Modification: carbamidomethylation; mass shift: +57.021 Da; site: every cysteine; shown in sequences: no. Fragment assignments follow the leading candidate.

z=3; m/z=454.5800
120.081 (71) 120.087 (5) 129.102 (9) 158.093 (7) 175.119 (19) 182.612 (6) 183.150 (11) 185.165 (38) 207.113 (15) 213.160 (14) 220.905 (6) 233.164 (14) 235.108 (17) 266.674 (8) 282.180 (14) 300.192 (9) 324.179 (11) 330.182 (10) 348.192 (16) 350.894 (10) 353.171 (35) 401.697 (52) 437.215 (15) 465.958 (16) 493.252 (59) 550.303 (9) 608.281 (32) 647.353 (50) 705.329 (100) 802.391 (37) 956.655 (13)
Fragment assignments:
- 120.081: immonium F
- 158.093: y1-NH3
- 175.119: y1
- 185.165: a2
- 207.113: internal SF-CO
- 213.160: b2
- 235.108: internal SF
- 282.180: b3-H2O
- 300.192: b3
- 330.182: internal LSF-H2O
- 348.192: internal LSF
- 353.171: y6++
- 401.697: y7++
- 493.252: y4
- 608.281: y5
- 705.329: y6
- 802.391: y7
Likeliest peptide: VLSFIPPDGNFR 99%
PTMs: none
Precursor mass error: +3.1 ppm
Bonds covered: 7 of 11
Protein match: AP-3 complex subunit mu-1 (AP3M1, Q9Y2T2)
Location: 247-258
Neutral mass: 1360.718 Da
Order taken from the database: V1-L2, F4-I5, G9-F11

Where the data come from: Taxon: Homo sapiens. Cleavage enzyme: trypsin. For these spectra the fragmentation method was HCD.